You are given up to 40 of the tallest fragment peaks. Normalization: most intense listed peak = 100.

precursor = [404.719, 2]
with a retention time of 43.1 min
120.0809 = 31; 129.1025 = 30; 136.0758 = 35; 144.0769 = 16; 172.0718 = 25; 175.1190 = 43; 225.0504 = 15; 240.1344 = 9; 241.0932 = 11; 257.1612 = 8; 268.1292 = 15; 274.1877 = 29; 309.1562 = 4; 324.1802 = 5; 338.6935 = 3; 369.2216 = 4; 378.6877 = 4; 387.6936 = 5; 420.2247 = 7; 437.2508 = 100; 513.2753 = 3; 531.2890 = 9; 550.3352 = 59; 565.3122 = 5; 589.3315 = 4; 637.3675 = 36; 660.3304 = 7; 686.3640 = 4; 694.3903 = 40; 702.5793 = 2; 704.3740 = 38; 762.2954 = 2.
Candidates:
* NGSLYVR (confident, 99%)
Chemical formula: C35H57N11O11 | Calculated mass: 807.4239 Da | Matched intensity: 68% | Cleavages seen: 6 of 6 | Protein match: CST complex subunit CTC1 (CTC1, Q2NKJ3) | Position in protein: 130-136 | Neutral mass: 807.423 Da
Ion assignments: 136.08: imm(Y), 144.08: a2, 172.07: b2, 175.12: y1, 241.09: b3-H2O, 257.16: y2-NH3, 274.19: y2, 338.69: y6-H2O++, 420.22: y3-NH3, 437.25: y3, 550.34: y4, 637.37: y5, 694.39: y6

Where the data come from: The specimen is from Homo sapiens. The sample: strain: MDA-MB-231; material: cell lysate; extract: RNA pull-down with biotinylated antisense probe, on-bead tryptic digest. Protease for the digest: trypsin. Measured on Orbitrap Exploris 480 (HCD).